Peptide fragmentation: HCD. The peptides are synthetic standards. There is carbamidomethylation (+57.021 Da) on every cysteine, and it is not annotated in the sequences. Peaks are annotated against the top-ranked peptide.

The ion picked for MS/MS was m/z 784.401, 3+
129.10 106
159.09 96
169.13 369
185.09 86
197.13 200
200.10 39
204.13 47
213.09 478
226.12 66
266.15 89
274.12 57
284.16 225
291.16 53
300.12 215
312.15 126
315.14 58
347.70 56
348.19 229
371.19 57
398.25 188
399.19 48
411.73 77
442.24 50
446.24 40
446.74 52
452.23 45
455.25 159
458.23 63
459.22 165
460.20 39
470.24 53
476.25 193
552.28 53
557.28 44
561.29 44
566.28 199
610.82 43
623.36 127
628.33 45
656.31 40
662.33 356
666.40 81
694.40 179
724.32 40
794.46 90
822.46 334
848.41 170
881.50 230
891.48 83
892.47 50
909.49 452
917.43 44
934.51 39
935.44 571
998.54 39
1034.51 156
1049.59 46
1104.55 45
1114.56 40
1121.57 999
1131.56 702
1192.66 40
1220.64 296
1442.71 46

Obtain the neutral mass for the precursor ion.
2350.181 Da, where the mass equals 3 times (m/z − 1.00728).

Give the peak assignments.
204.13 y2 +GK, 291.16 y3 +S, 348.19 y4 +G, 476.25 y5 +Q, 662.33 y6 +W, 848.41 y7 +W, 935.44 y8 +S, 1034.51 y9 +V, 1131.56 y10 +P, 566.28 y10^2+, 1442.71 y13 +PDV, 398.25 b4, 623.36 b6 +PQ, 694.40 b7 +A, 347.70 b7^2+, 822.46 b8 +Q, 411.73 b8^2+, 909.49 b9 +S, 455.25 b9^2+, 1121.57 b11 +PD, 561.29 b11^2+, 1220.64 b12 +V, 610.82 b12^2+, 129.10 y1-H2O, 458.23 y5-H2O, 459.22 y5-NH3, 917.43 y8-H2O, 557.28 y10-H2O^2+, 891.48 b9-H2O, 892.47 b9-NH3, 446.24 b9-H2O^2+, 446.74 b9-NH3^2+, 1104.55 b11-NH3, 552.28 b11-H2O^2+, 666.40 a7, 794.46 a8, 881.50 a9, 169.13 int(VP-CO), 185.09 int(SP), 197.13 int(VP), 200.10 int(QA), 213.09 int(PD), 226.12 int(PQ), 266.15 int(PVS-H2O), 274.12 int(SW), 284.16 int(PVS), 300.12 int(SPD), 312.15 int(PDV), 315.14 int(WQ), 399.19 int(SPDV), 159.09 W immonium

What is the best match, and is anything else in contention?
  GALRPQAQSPDVPVSWWQGSGK (near certain, 99%)

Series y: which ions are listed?
y2, y3, y4, y5, y6, y7, y8, y9, y10 and y13.

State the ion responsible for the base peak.
m/z 1121.57 is assigned as b11, that is, the first 11 residues (GALRPQAQSPD), charge 1+.